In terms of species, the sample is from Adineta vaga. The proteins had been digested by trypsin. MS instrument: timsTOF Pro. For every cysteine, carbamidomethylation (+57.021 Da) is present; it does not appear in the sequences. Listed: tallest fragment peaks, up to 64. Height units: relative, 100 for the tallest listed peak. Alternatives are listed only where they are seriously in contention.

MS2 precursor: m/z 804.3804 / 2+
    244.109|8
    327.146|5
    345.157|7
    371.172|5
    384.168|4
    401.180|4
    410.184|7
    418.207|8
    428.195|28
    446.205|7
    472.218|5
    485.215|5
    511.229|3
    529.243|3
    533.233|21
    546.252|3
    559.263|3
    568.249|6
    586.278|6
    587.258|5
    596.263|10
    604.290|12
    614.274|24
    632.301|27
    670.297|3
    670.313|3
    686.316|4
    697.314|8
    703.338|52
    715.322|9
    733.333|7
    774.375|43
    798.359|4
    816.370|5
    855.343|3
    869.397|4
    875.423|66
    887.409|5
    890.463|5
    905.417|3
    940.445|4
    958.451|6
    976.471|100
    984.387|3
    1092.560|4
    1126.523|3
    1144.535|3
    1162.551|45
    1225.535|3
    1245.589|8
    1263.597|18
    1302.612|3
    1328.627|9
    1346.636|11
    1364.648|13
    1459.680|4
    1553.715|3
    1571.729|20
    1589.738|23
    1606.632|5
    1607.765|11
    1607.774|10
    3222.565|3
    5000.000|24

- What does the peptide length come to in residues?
  The peptide has 14 residues.

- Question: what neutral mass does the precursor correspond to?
  1606.746 Da = 2 × (m/z − 1.00728).

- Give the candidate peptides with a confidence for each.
  GWTTWTTAAVDNER
Estimated probability: 0.99

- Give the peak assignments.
  y3 at 418.207 | y4 at 533.233 | y5 at 632.301 | y6 at 703.338 | y7 at 774.375 | y8 at 875.423 | y10 at 1162.551 | y11 at 1263.597 | y12 at 1364.648 | b2 at 244.109 | b3 at 345.157 | b4 at 446.205 | b6 at 733.333 | b8 at 905.417 | y3-NH3 at 401.180 | y6-NH3 at 686.316 | y10-H2O at 1144.535 | y11-H2O at 1245.589 | y12-H2O at 1346.636 | b3-H2O at 327.146 | b4-H2O at 428.195 | b5-H2O at 614.274 | b6-H2O at 715.322 | b7-H2O at 816.370 | b8-H2O at 887.409 | b9-H2O at 958.451